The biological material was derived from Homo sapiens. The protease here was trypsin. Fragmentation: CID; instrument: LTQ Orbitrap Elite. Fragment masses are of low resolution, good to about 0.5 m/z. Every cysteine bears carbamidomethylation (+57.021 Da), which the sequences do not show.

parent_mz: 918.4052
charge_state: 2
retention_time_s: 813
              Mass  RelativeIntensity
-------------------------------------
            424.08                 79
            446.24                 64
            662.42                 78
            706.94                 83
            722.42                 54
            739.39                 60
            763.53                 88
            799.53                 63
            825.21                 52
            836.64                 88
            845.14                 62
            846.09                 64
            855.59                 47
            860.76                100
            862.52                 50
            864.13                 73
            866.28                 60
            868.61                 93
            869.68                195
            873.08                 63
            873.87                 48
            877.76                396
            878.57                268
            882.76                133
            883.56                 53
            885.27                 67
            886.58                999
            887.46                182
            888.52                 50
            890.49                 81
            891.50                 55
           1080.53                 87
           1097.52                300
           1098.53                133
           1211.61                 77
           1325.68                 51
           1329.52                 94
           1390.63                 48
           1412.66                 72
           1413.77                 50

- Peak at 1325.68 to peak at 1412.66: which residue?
  Delta = 86.98; match: serine (S) (residue mass 87.03).

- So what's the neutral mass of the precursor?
  1834.796 Da, which is the difference m/z − 1.00728 multiplied by 2.

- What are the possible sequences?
  M[Oxidation]YLSNNPNSHTDNNAK, probability 0.99

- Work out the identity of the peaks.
  424.08 is b_3, 446.24 is y_4, 662.42 is y_6, 706.94 is y_13(2+), 722.42 is b_6-NH3, 739.39 is b_6, 763.53 is y_14(2+), 799.53 is y_7, 845.14 is y_15(2+), 886.58 is y_8, 887.46 is y_8 13C, 1080.53 is y_10-NH3, 1097.52 is y_10, 1098.53 is y_10 13C, 1211.61 is y_11, 1325.68 is y_12, 1390.63 is b_12, 1412.66 is y_13, 1413.77 is y_13 13C